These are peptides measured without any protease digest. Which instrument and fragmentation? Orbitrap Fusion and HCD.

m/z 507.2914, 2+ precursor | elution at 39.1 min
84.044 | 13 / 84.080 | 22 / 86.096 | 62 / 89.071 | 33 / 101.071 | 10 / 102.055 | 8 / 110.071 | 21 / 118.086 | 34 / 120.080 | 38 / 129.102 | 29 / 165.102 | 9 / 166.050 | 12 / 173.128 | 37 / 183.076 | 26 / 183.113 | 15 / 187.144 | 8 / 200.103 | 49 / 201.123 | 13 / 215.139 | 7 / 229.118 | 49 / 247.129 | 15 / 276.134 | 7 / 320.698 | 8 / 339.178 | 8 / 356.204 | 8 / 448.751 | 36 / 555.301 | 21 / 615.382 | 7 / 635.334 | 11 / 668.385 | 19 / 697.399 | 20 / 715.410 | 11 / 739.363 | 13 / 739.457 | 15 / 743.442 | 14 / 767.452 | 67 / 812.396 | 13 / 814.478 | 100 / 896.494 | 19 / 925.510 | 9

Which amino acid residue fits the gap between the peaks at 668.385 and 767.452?
Peak-to-peak difference 99.067; matches valine (V), residue mass 99.068.

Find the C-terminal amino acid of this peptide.
Valine (V)

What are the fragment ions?
y1 +V	118.086
y2 +E	247.129
y5 +RIV	615.382
y6 +Q	743.442
y7 +A	814.478
b2 +AQ	200.103
b5 +AQR	555.301
b6 +I	668.385
b7 +V	767.452
b8 +E	896.494
b8++	448.751
y2-H2O	229.118
y8-NH3	925.510
b2-NH3	183.076
a7	739.457
internal AQR	356.204
immonium E-H2O	84.044
immonium L/I	86.096
immonium Q	101.071
immonium E	102.055

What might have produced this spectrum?
AQAQRIVEV
Probability correct: 0.99

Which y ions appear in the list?
y1, y2, y5, y6 and y7.

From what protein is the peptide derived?
Bromodomain and PHD finger-containing protein 3 (BRPF3, Q9ULD4), residues 35 to 43.